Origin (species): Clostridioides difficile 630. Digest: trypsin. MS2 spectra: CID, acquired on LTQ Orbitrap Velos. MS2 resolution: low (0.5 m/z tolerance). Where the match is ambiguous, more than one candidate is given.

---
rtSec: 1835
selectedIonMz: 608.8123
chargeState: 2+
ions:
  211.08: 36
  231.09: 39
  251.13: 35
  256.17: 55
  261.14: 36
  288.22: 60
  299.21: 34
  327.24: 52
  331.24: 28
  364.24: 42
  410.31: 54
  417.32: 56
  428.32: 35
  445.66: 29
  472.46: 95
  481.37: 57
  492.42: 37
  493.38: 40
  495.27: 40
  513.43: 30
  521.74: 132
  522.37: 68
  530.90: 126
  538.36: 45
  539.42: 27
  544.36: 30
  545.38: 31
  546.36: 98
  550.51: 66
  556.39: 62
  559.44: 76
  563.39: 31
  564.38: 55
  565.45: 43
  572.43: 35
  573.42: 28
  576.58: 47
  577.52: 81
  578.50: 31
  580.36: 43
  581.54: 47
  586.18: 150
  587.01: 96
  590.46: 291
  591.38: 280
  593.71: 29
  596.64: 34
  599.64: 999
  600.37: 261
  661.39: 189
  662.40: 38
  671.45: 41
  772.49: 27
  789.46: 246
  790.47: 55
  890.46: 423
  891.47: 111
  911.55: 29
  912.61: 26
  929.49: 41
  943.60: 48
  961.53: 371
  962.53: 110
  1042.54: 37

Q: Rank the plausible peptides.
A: VGVATQDEELR - confident, 99%

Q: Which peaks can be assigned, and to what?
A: parent-H2O++ at 599.64, y7+ at 890.46, y8+ at 961.53, y6+ at 789.46, y5+ at 661.39, y9++ at 530.90, y7+ isotope at 891.47, y8+ isotope at 962.53, y4+ at 546.36, y8-H2O++ at 472.46, b6+ at 556.39, y2+ at 288.22, y3+ at 417.32, b3+ at 256.17, y6+ isotope at 790.47, b5-H2O+ at 410.31, b4+ at 327.24, y8-H2O+ at 943.60, b6-H2O+ at 538.36, b7+ at 671.45, b9+ at 929.49, y5+ isotope at 662.40, b5+ at 428.32, a4+ at 299.21, b9-H2O+ at 911.55, y5++ at 331.24

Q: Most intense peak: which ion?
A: The annotation at m/z 599.64 is parent-H2O++, which stands for the whole peptide after loss of water.